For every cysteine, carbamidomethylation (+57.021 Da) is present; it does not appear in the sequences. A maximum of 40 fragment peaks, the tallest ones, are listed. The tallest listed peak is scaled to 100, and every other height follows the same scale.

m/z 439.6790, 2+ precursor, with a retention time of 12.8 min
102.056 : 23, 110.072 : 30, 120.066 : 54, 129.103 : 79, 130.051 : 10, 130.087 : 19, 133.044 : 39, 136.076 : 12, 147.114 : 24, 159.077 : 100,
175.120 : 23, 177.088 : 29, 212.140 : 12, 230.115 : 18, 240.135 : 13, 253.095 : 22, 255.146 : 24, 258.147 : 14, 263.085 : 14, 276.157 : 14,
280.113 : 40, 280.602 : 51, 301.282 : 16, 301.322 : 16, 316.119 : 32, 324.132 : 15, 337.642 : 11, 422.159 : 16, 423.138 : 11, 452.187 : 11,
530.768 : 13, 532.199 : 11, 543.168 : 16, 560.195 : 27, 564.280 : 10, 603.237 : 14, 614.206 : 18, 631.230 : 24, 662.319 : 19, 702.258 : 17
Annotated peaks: 120.066 = y1 +T; 177.088 = y2 +G; 423.138 = b3 +CFD; 560.195 = b4 +H; 280.602 = b4^2; 631.230 = b5 +A; 316.119 = b5^2; 102.056 = y1-18; 159.077 = y2-18; 230.115 = y3-18; 133.044 = a1; 280.113 = a2; 532.199 = a4; 603.237 = a5; 253.095 = DH internal; 324.132 = DHA internal; 110.072 = imm(H)
Top hit: CFDHAAGT
P(correct): 98%
Molecular formula: C36H51N11O13S | Calculated monoisotopic mass: 877.3389 Da | Precursor mass error: +5.2 ppm | Share of listed intensity explained: 56% | Cleavages seen: 5 of 7 | From protein: Fibronectin (FN1, P02751) | Location: 186-193 | Protein's organism: Homo sapiens | Observed mass: 877.343 Da | Termini: one end was not made by the enzyme

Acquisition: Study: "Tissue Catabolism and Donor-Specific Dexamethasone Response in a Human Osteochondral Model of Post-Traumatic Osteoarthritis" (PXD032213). Species: Homo sapiens. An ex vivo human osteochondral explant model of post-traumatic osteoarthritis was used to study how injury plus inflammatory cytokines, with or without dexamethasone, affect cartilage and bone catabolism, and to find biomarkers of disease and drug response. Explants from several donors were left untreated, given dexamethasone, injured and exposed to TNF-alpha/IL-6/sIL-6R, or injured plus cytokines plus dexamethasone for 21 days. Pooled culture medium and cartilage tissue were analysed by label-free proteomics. Sample details: material: explant culture medium; clinical group: normal (Collins grade 0-1); treatment: no treatment; time: pooled medium days 3-21; medium: low-glucose phenol red-free DMEM. Enzyme: trypsin. Instrument = Q Exactive HF-X; fragmentation = HCD.